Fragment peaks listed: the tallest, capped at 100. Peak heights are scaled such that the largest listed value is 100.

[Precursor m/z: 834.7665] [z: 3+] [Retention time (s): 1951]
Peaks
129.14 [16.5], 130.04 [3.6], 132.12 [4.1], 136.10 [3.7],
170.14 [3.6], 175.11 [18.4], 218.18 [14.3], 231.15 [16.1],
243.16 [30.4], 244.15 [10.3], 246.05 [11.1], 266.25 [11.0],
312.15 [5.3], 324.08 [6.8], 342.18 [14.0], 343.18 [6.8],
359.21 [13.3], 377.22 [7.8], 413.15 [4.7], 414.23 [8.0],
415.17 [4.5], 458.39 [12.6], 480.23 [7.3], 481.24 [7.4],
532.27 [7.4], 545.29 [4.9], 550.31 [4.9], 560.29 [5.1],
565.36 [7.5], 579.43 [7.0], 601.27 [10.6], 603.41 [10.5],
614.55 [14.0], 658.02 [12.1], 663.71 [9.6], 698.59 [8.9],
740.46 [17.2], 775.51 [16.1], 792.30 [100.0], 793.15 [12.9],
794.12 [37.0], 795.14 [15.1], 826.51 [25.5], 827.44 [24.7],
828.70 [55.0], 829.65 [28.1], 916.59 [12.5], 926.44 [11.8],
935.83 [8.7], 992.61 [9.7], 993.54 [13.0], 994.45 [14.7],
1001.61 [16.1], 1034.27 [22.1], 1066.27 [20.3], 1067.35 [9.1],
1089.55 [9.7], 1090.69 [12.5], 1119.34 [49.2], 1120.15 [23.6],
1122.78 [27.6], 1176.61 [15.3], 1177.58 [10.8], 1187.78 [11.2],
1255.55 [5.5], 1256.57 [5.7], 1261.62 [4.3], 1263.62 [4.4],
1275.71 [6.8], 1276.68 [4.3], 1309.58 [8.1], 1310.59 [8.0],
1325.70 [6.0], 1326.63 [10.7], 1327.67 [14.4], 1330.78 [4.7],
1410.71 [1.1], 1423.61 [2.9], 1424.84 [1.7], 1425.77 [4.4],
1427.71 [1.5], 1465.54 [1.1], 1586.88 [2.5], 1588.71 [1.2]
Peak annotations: 175.11 y1+ +R; 532.27 y4+ +TQQ; 603.41 y5+ +A; 740.46 y6+ +H; 926.44 y8+ +VS; 1089.55 y9+ +Y; 545.29 y9++; 1176.61 y10+ +S; 1275.71 y11+ +V; 1586.88 y14+ +PDV; 794.12 y14++; 1034.27 y18++; 1090.69 y19++ +I; 1119.34 y20++ +G; 1187.78 y21++ +H; 792.30 y21+++; 266.25 b2+ +KH; 916.59 b8+; 614.55 b11++ +PDV; 1326.63 b12+ +V; 663.71 b12++; 658.02 b18+++; 413.15 y3-H2O+; 698.59 b13-H2O++; 414.23 y3-NH3+ or y7++; 828.70 p-H2O+++; 136.10 imm. Y; 1177.58 y10+ 13C; 1276.68 y11+ 13C
Putative peptide: KHGITELHPDVVSYVSHATQQR
Assignment confidence: confident, 99%
Monoisotopic mass: 2501.2775 Da
Precursor mass error: +0.1 ppm
Share of listed intensity explained: 47%
Bonds covered: 13 of 21
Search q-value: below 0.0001

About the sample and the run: organism=Mus musculus. Sample details: strain: TX1072 female embryonic stem cell line or derived clone; material: embryonic stem cell nuclear extract; extract: anti-FLAG immunoprecipitation, on-bead digest. The sample was digested using trypsin. Setup: Orbitrap Fusion, HCD. Low-resolution MS/MS; allow 0.5 m/z on fragment masses.